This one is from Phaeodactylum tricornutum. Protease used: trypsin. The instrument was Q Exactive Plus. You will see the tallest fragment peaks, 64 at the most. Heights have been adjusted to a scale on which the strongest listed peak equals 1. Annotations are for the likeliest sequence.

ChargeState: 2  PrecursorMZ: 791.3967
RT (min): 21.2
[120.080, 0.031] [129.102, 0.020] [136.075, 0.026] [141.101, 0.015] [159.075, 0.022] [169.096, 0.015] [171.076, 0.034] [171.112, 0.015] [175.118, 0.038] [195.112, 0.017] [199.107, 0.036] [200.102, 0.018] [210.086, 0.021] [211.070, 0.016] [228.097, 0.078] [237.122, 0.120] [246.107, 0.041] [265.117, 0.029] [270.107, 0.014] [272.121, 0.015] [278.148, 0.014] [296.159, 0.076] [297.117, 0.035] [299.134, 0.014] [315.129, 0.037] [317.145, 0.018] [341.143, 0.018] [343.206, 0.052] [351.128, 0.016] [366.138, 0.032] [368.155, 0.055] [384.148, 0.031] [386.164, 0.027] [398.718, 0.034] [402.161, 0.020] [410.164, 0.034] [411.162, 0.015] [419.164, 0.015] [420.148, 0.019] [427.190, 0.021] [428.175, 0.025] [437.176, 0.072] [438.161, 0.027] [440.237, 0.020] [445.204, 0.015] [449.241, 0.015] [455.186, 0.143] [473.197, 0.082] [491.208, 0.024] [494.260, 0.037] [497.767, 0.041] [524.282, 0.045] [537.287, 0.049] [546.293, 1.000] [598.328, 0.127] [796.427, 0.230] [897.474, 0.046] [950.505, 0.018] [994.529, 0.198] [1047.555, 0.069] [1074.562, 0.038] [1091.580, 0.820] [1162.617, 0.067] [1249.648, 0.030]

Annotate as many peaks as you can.
175.118 = y1 +R, 343.206 = y3 +PA, 598.328 = y6 +PGT, 796.427 = y8 +PT, 398.718 = y8++, 897.474 = y9 +T, 449.241 = y9++, 994.529 = y10 +P, 497.767 = y10++, 1091.580 = y11 +P, 546.293 = y11++, 1162.617 = y12 +A, 1249.648 = y13 +S, 246.107 = b3 +SGT, 491.208 = b6 +SSA, 440.237 = y9-H2O++, 1074.562 = y11-NH3, 537.287 = y11-H2O++, 228.097 = b3-H2O, 315.129 = b4-H2O, 402.161 = b5-H2O, 473.197 = b6-H2O, 141.101 = int(AP-CO), 159.075 = int(GT), 169.096 = int(AP), 171.112 = int(PT-CO), 195.112 = int(PP), 199.107 = int(PT), 278.148 = int(PPT-H2O), 296.159 = int(PPT), 494.260 = int(PPTPT)

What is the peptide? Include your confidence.
SGTSSAPPTPTPGTPAR
Probability: 99%

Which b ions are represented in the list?
b3 and b6.